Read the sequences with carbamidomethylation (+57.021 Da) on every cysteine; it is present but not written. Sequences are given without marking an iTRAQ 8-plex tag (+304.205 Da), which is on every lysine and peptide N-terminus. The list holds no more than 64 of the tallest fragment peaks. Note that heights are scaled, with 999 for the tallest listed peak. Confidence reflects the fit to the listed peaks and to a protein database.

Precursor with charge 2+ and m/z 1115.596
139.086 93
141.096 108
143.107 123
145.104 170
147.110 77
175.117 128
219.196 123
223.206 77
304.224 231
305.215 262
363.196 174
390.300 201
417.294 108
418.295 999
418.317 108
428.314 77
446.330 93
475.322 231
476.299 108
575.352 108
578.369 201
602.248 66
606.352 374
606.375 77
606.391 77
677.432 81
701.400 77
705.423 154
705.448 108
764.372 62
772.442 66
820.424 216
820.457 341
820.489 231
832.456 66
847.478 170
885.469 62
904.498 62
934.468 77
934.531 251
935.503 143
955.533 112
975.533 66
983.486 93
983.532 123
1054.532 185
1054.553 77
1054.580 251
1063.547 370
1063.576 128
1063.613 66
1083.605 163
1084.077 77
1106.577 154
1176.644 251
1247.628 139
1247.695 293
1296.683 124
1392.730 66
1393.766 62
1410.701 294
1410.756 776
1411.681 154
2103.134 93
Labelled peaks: y1 +R at 175.117 | y3 +ST at 363.196 | y5 +VI at 575.352 | y9 at 847.478 | y11 +ES at 1063.547 | y12 +L at 1176.644 | y14 +YA at 1410.701 | b1 +I at 418.295 | b2 +G at 475.322 | b3 +M at 606.352 | b4 +V at 705.423 | b5 +D at 820.457 | b6 +Y at 983.532 | b7 +A at 1054.553 | b9 +LE at 1296.683 | y8-H2O at 772.442 | y14-H2O at 1392.730 | a1 at 390.300 | a3 at 578.369 | a4 at 677.432 | p-H2O++ at 1106.577 | tag ion at 305.215
Proposed sequence: IGMVDYALESGGASVISTR (firm, 99%)
PTMs: only the fixed ones
Source protein: SUN domain-containing protein (SUN2, A0ABI7YQ98)
Species: Felis catus
Observed mass: 2229.177 Da

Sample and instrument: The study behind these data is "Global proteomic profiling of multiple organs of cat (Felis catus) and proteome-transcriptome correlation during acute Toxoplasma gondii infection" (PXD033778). Organism of origin: Felis catus. Recorded for this sample: time: 7 days post-infection. For digestion, trypsin was used. Instrument for these spectra: TripleTOF 5600.